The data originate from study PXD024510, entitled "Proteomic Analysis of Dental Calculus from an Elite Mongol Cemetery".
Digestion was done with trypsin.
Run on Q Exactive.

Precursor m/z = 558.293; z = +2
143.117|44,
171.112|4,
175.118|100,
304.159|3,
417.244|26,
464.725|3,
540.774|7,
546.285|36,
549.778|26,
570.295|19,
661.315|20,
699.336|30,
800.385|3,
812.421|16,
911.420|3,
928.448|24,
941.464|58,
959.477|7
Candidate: GIQRDEIER 0.99
Modifications: none; Calculated monoisotopic mass: 1114.5731 Da; Intensity explained: 96%; Bonds covered: 6 of 8; Stretches of unproven order: G1-I2, Q3-R4
Ion assignments:
143.117,a2
171.112,b2
175.118,y1
304.159,y2
417.244,y3
464.725,y7-17^2
546.285,y4
549.778,precursor-17^2
570.295,b5
661.315,y5
699.336,b6
800.385,y6-17
812.421,b7
928.448,y7-17
941.464,b8